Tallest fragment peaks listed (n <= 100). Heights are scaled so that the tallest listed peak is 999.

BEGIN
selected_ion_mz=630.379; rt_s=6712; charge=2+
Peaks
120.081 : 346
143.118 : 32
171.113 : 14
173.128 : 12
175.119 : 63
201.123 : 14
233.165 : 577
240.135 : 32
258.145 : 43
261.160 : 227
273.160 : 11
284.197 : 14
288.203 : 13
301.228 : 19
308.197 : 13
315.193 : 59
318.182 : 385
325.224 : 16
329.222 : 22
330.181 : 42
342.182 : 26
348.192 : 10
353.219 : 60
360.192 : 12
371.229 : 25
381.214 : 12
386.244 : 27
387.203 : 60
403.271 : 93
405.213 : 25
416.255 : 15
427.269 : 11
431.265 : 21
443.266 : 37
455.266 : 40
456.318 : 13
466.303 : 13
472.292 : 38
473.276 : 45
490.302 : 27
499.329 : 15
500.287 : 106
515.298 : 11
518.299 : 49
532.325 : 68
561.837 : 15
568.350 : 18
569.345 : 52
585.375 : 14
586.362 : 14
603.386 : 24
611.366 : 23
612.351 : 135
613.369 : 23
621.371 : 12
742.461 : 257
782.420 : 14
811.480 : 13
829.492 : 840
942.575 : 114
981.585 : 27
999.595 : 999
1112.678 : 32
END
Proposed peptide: FLGLSLPPFLR
Match confidence: 0.99
Close rivals: none found
Mods: none; Theoretical neutral mass: 1258.7438 Da; Backbone bonds with an ion: 9 of 10; Species: Pisum sativum; Measured neutral mass: 1258.743 Da; Order taken from the database: P8-F9
Assignments:
* 999.595 = y9
* 829.492 = y7
* 233.165 = a2
* 318.182 = b3
* 120.081 = imm. F
* 742.461 = y6
* 261.160 = b2
* 612.351 = y5-NH3
* 942.575 = y8
* 500.287 = b5-H2O
* 403.271 = a4
* 532.325 = y4
* 175.119 = y1
* 315.193 = y5++
* 518.299 = b5
* 258.145 = internal GLS
* 455.266 = internal LPPF
* 143.118 = internal LG-CO
* 240.135 = internal GLS-H2O
* 1112.678 = y10
* 490.302 = a5
* 981.585 = y9-H2O
* 342.182 = internal PPF
* 371.229 = internal LGLS
* 613.369 = b6-H2O
* 431.265 = b4
* 284.197 = internal LGL
* 171.113 = internal LG
* 201.123 = internal LS
* 811.480 = y7-H2O
* 288.203 = y2
* 308.197 = internal LPP
* 621.371 = precursor-H2O++
* 173.128 = internal LS-CO
* 515.298 = y4-NH3

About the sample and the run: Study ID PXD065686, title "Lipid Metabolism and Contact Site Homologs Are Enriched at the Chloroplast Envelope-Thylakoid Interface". The sample derives from Lathyrus oleraceus. Sample conditions: material: chloroplast membrane fraction; extract: sucrose gradient membrane fraction, in-gel tryptic digest. Cleaved with trypsin. Instrument for these spectra: Orbitrap Eclipse.